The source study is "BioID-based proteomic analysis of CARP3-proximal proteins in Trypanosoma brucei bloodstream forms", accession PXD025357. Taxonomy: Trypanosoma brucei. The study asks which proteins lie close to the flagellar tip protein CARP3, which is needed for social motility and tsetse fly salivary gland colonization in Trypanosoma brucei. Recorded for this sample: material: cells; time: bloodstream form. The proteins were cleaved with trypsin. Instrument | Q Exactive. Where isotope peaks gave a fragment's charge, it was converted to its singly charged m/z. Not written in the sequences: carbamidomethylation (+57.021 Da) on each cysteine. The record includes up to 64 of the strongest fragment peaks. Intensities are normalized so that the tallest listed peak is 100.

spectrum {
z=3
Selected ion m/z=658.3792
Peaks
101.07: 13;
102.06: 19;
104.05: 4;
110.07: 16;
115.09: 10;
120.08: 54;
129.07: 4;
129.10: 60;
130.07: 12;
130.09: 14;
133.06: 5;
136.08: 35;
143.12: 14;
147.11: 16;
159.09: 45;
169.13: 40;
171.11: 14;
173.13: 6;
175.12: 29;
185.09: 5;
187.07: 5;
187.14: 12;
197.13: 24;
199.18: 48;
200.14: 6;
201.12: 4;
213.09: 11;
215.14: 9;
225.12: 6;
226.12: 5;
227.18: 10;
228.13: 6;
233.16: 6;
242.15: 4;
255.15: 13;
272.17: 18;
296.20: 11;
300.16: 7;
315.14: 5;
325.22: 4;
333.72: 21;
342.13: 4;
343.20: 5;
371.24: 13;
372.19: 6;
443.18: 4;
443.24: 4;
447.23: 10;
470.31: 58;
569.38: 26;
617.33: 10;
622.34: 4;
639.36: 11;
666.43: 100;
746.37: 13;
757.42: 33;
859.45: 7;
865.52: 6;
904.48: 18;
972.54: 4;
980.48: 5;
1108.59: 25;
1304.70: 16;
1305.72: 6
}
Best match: LLWGAKPVPDETPVVVPR
Confidence: almost certain
Theoretical neutral mass: 1972.1146 Da; Precursor error: +0.6 ppm; Matched intensity: 56%; Bond coverage: 9 of 17; Protein match: Dynein heavy chain, putative (Tb11.01.0390, Q384K3); Organism: Trypanosoma brucei; Neutral mass: 1972.116 Da
Peaks accounted for:
ion	m/z
y1	175.12
y2	272.17
y3	371.24
y4	470.31
y5	569.38
y6	666.43
y6 2+	333.72
y10	1108.59
y12	1304.70
b2	227.18
b8	865.52
y2-NH3	255.15
a2	199.18
internal GA-CO	101.07
internal GA	129.07
internal PV-CO	169.13
internal PD-CO	185.09
internal PV	197.13
internal AK	200.14
internal PD	213.09
internal PVV	296.20
internal WGA	315.14
internal KPV	325.22
internal PDE	342.13
internal PDET	443.18
internal WGAK	443.24
immonium E	102.06
immonium W	159.09